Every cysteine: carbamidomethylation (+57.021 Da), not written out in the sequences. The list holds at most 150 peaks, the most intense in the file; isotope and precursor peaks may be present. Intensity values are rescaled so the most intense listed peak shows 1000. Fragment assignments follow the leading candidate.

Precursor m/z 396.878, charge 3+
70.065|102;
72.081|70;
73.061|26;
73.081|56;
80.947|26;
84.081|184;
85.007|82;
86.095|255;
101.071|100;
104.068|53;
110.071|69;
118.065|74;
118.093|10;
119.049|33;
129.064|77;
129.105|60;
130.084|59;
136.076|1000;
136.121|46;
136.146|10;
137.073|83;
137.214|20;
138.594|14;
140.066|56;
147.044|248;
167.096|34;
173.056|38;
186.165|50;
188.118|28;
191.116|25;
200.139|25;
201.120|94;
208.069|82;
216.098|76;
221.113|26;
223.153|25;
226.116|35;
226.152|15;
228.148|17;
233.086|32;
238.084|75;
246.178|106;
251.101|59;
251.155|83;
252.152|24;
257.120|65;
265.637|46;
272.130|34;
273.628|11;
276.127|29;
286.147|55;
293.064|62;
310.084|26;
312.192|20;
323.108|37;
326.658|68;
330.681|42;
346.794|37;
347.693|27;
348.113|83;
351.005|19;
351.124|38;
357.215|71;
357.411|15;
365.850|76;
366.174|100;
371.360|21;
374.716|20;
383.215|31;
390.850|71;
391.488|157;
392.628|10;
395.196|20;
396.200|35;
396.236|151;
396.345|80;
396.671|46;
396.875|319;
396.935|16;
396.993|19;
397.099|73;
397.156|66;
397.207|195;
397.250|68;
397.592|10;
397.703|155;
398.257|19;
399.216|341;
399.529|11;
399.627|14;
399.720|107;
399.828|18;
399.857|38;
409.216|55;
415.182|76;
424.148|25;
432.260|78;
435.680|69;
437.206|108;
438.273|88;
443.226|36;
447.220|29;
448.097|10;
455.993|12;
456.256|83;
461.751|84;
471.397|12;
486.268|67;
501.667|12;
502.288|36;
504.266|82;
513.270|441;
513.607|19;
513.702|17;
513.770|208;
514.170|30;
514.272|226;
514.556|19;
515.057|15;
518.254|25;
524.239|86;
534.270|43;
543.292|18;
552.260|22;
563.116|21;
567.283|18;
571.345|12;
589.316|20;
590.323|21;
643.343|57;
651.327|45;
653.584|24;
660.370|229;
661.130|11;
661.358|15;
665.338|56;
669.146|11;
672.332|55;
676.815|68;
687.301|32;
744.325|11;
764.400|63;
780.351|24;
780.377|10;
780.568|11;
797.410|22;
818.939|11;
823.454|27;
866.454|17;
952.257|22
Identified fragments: y2 at 246.178, y5 at 502.288, y6 at 589.316, y7 at 660.370, y7++ at 330.681, y8 at 797.410, y8++ at 399.216, y10++ at 513.270, b6 at 687.301, b7 at 744.325, y1-NH3 at 130.084, y3-NH3 at 357.215, y7-NH3 at 643.343, y10-H2O++ at 504.266, a2 at 251.101, internal ASG at 216.098, internal DLH at 366.174, internal LHAS at 409.216, imm V at 72.081, imm K-NH3 at 84.081, imm L/I at 86.095, imm Q at 101.071, imm H at 110.071, imm Y at 136.076, y8++ M+1 at 399.720, y10++ M+1 at 513.770, y10++ M+2 at 514.272
Candidate: YDLHASGAQVK (0.80)
Observed mass: 1187.612 Da

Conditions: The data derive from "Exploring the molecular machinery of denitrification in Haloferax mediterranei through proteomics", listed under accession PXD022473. The specimen is from Haloferax mediterranei ATCC 33500. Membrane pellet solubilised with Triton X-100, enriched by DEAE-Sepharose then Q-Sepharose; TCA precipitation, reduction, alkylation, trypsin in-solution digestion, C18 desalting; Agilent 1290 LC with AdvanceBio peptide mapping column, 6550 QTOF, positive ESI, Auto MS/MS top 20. Sample details: strain: R-4 (ATCC 33500); material: membrane fraction (detergent micelles); genotype: wild type; treatment: anaerobic with 50 mM nitrate (denitrifying); time: 6 days anaerobic incubation; medium: 20% salt water with 0.5% yeast extract; extract: Triton X-100 solubilised membrane proteins; method: reversed-phase peptide LC, positive ESI QTOF, Auto MS/MS. Enzymatic digestion was performed using trypsin. Fragmentation = CID.